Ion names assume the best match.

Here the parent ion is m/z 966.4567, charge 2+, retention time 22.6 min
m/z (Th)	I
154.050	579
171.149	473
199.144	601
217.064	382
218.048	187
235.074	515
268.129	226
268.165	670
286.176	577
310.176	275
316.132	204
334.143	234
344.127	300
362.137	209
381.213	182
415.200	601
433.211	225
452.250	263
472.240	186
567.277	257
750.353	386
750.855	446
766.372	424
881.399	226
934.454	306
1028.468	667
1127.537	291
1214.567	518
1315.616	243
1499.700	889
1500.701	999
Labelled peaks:
310.176: y2+
381.213: y3+
452.250: y4+
567.277: y5+
766.372: y7+
881.399: y8+
1028.468: y9+
1127.537: y10+
1214.567: y11+
1315.616: y12+
1499.700: y14+
750.353: y14++
199.144: b2+
286.176: b3+
433.211: b4+
268.165: b3-H2O+
415.200: b4-H2O+
171.149: a2+
934.454: parent-CH4SO++
217.064: int. SM[+15.9949]-H2O
235.074: int. SM[+15.9949]
316.132: int. VSM[+15.9949]-H2O
334.143: int. VSM[+15.9949]
472.240: int. PSTSV
750.855: y14++ isotope
1500.701: y14+ isotope
Assignment: VVSM[+15.9949]PSTSVFDAQDAAYK (99%)
PTMs: oxidation on M4; Elemental formula: C84H130N20O30S; Calculated mass: 1930.8982 Da; Neutral mass: 1930.899 Da

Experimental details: The sample: material: biological traces on historical clothing; extract: SDS-PAGE single band, trypsin digest. The enzyme used for digestion was trypsin. Spectra were acquired on Orbitrap Astral.